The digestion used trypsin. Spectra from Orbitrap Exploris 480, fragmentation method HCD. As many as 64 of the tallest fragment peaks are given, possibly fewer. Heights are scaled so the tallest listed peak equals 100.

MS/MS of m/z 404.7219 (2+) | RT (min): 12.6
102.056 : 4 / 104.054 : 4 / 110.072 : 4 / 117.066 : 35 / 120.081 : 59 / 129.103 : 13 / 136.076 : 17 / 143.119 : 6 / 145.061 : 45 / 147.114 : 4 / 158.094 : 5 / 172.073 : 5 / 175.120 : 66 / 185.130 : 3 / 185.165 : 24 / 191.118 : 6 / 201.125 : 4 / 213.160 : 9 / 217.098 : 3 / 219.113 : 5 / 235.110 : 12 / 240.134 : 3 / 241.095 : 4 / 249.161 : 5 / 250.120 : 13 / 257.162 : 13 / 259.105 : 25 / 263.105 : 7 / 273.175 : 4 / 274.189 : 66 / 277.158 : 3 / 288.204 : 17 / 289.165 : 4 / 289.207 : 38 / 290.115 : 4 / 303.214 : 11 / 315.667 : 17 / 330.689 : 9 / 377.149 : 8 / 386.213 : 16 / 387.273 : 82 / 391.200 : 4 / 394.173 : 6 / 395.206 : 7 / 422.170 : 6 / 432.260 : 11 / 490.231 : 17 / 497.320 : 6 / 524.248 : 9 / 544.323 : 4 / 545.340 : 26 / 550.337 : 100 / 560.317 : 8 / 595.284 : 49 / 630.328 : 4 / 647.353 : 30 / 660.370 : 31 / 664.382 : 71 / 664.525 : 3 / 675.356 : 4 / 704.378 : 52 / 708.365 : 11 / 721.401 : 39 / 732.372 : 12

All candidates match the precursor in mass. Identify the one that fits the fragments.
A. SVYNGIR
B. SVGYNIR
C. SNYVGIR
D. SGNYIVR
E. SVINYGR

Option D. Per candidate, the matched b and y ions number 3 for A, 3 for B, 3 for C, 9 for D and 3 for E.

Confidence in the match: almost certain, 99%
Identified fragments:
| m/z | ion |
|---|---|
| 175.120 | y1+ |
| 274.189 | y2+ |
| 387.273 | y3+ |
| 550.337 | y4+ |
| 664.382 | y5+ |
| 721.401 | y6+ |
| 145.061 | b2+ |
| 259.105 | b3+ |
| 422.170 | b4+ |
| 158.094 | y1-NH3+ |
| 257.162 | y2-NH3+ |
| 647.353 | y5-NH3+ |
| 704.378 | y6-NH3+ |
| 241.095 | b3-H2O+ |
| 117.066 | a2+ |
| 394.173 | a4+ |
| 172.073 | int. GN |
| 185.165 | int. IV-CO |
| 213.160 | int. IV |
| 249.161 | int. YI-CO |
| 277.158 | int. YI |
| 391.200 | int. NYI |
| 136.076 | imm. Y |